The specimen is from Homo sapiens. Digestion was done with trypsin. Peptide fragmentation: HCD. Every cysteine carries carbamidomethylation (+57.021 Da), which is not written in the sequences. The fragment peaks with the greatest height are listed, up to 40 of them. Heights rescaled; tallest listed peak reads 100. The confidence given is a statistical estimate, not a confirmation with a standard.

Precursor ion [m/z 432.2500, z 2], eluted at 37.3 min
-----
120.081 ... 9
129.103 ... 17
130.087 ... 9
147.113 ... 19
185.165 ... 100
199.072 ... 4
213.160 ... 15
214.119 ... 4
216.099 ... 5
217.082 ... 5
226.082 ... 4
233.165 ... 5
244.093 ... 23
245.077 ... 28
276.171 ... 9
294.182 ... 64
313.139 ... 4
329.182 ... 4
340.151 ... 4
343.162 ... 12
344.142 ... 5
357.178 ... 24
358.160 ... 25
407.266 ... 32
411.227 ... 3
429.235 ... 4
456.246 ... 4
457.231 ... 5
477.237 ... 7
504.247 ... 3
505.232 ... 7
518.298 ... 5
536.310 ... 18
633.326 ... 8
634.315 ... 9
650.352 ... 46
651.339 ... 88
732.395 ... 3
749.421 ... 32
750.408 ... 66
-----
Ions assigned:
- y1, 147.113
- y2, 294.182
- y3, 407.266
- y4, 536.310
- y5, 651.339
- y6, 750.408
- b2, 213.160
- b4, 457.231
- y1-H2O, 129.103
- y1-NH3, 130.087
- y2-H2O, 276.171
- y4-H2O, 518.298
- y5-H2O, 633.326
- y5-NH3, 634.315
- y6-H2O, 732.395
- a2, 185.165
- a4, 429.235
- internal-N[Deamidated]E-CO, 217.082
- internal-N[Deamidated]E, 245.077
- internal-N[Deamidated]EL-H2O, 340.151
- internal-N[Deamidated]EL, 358.160
- internal-N[Deamidated]ELF, 505.232
- imm(F), 120.081
Ranked matches: {"IVN[Deamidated]ELFK": "99%"}
Modified residues: deamidation on N3 | Formula: C41H66N8O12 | Mass error: +6.3 ppm | Matched intensity: 75% | Bond coverage: 6 of 6 | Species: Homo sapiens | Residues whose order the peaks leave open: none